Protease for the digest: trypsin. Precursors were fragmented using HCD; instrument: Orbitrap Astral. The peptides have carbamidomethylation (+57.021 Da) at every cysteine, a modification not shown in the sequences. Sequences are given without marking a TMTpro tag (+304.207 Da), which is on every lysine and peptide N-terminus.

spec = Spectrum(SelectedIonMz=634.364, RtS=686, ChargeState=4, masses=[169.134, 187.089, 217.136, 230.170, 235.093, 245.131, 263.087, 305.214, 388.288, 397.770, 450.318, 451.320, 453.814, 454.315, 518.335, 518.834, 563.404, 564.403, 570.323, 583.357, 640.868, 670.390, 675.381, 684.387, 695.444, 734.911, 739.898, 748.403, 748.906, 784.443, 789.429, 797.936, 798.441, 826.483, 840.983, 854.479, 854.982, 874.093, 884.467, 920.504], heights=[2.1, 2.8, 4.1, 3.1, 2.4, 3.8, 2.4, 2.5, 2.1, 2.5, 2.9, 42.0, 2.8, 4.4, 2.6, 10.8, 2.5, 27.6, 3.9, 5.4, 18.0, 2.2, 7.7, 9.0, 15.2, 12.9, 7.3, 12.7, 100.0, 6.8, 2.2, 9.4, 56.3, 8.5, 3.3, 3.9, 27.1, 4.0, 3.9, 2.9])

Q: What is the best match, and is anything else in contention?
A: GKIEEDSEVLMMIK
Estimated probability: 99%
Alternatives: none found

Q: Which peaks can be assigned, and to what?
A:
- 451.320: y1
- 564.403: y2
- 695.444: y3
- 826.483: y4
- 397.770: b2^2
- 454.315: b3^2
- 518.834: b4^2
- 583.357: b5^2
- 640.868: b6^2
- 684.387: b7^2
- 748.906: b8^2
- 798.441: b9^2
- 854.982: b10^2
- 920.504: b11^2
- 675.381: b7-H2O^2
- 739.898: b8-H2O^2
- 789.429: b9-H2O^2
- 217.136: LM-CO internal
- 235.093: MM-CO internal
- 245.131: LM internal
- 263.087: MM internal
- 305.214: tag ion

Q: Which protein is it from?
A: Protein CutA (CUTA, O60888), residues 111 to 124.

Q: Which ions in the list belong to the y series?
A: y1, y2, y3 and y4.